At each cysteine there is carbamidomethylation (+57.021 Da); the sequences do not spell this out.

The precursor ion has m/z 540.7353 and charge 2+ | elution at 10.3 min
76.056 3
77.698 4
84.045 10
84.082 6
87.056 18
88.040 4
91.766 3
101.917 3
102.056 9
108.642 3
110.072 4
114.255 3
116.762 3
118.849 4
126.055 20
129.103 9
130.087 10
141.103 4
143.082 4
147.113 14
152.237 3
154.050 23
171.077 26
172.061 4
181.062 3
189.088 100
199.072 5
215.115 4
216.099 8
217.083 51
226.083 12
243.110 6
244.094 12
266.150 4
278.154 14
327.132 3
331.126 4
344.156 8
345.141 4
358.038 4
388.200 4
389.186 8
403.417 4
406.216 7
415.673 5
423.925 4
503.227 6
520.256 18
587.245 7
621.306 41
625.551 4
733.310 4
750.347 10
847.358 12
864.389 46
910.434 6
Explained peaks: E-H2O immonium at 84.045, K-NH3 immonium at 84.082, N immonium at 87.056, E immonium at 102.056, y(1)-H2O at 129.103, y(1)-NH3 at 130.087, y(1) at 147.113, a(2) at 189.088, b(2)-H2O at 199.072, int NQ-CO at 215.115, int TN at 216.099, b(2) at 217.083, int EN-H2O at 226.083, int NQ at 243.110, int EN at 244.094, y(2) at 278.154, int NET-H2O at 327.132, b(3) at 331.126, int TNQ at 344.156, int NET at 345.141, y(3)-H2O at 388.200, y(3)-NH3 at 389.186, y(3) at 406.216, y(4)-NH3 at 503.227, y(4) at 520.256, y(5) at 621.306, y(6) at 750.347, y(7)-NH3 at 847.358, y(7) at 864.389
Putative peptide: SENETNQMK (secure, 99%)
Calculated mass: 1079.4553 Da; Explained intensity: 74%; Bond coverage: 7 of 8; Organism: Gibberella zeae; Observed mass: 1079.456 Da; Residues whose order the peaks leave open: S1-E2

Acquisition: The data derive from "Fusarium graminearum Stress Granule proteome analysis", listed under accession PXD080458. The sample originates from Fusarium graminearum. The study characterises heat shock-induced stress granule-like structures in the wheat pathogen Fusarium graminearum, using purification followed by RNA-seq and proteomics. Proteins in the stress granule-enriched fraction were compared with whole-cell lysate under heat shock to find putative stress granule components, such as the mRNA export factor FgYra1. Sample details: extract: stress granule-enriched fraction. The protease here was trypsin. The data come from Q Exactive.